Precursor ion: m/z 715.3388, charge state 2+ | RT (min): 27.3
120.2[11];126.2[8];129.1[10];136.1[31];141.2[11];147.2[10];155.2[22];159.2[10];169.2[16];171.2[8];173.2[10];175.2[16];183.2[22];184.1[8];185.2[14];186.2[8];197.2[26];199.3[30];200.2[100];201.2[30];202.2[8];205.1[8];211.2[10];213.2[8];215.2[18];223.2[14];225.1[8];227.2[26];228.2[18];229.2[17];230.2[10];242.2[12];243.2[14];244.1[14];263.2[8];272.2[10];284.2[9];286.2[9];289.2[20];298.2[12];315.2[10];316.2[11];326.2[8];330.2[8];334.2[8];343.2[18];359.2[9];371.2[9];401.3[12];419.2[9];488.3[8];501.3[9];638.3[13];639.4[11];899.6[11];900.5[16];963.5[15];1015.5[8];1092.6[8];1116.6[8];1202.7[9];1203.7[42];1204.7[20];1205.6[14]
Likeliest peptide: NISTDNFGTTFGR
Assignment confidence: high
Mods: none; Formula: C61H92N18O22; Calculated mass: 1428.6634 Da; Error: -0.2 ppm; Matched intensity: 22%; Backbone bonds with an ion: 5 of 12; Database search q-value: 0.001; Source protein: Ribosome production factor 2 homolog (LOC551311, A0A7M7L252); Protein's organism: Apis mellifera; Observed mass: 1428.663 Da; Stretches of unproven order: N1-I2, T4-D5, N6-F7, G8-G12
Peaks accounted for:
120.2[11] <Imm-F>;126.2[8] <n/a>;129.1[10] <n/a>;136.1[31] <n/a>;141.2[11] <n/a>;147.2[10] <n/a>;155.2[22] <n/a>;159.2[10] <n/a>;169.2[16] <n/a>;171.2[8] <n/a>;173.2[10] <n/a>;175.2[16] <y1>;183.2[22] <n/a>;184.1[8] <n/a>;185.2[14] <n/a>;186.2[8] <n/a>;197.2[26] <n/a>;199.3[30] <n/a>;200.2[100] <a2>;201.2[30] <n/a>;202.2[8] <n/a>;205.1[8] <n/a>;211.2[10] <b2-NH3>;213.2[8] <n/a>;215.2[18] <y2-NH3>;223.2[14] <n/a>;225.1[8] <n/a>;227.2[26] <n/a>;228.2[18] <n/a>;229.2[17] <n/a>;230.2[10] <n/a>;242.2[12] <n/a>;243.2[14] <n/a>;244.1[14] <n/a>;263.2[8] <n/a>;272.2[10] <n/a>;284.2[9] <n/a>;286.2[9] <n/a>;289.2[20] <n/a>;298.2[12] <b3-NH3>;315.2[10] <b3>;316.2[11] <n/a>;326.2[8] <n/a>;330.2[8] <n/a>;334.2[8] <n/a>;343.2[18] <n/a>;359.2[9] <n/a>;371.2[9] <n/a>;401.3[12] <n/a>;419.2[9] <n/a>;488.3[8] <n/a>;501.3[9] <n/a>;638.3[13] <y6>;639.4[11] <n/a>;899.6[11] <y8>;900.5[16] <n/a>;963.5[15] <n/a>;1015.5[8] <n/a>;1092.6[8] <n/a>;1116.6[8] <n/a>;1202.7[9] <y11>;1203.7[42] <n/a>;1204.7[20] <n/a>;1205.6[14] <n/a>

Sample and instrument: Source species: Apis mellifera. Conditions of this sample: material: hemocytes; extract: cell-surface tryptic shaving peptides. The peptides come from proteins digested with trypsin. Mass spectrometer: Orbitrap Exploris 240. Fragmentation method: HCD. Fragments were measured at unit resolution, so match them within 0.5 m/z.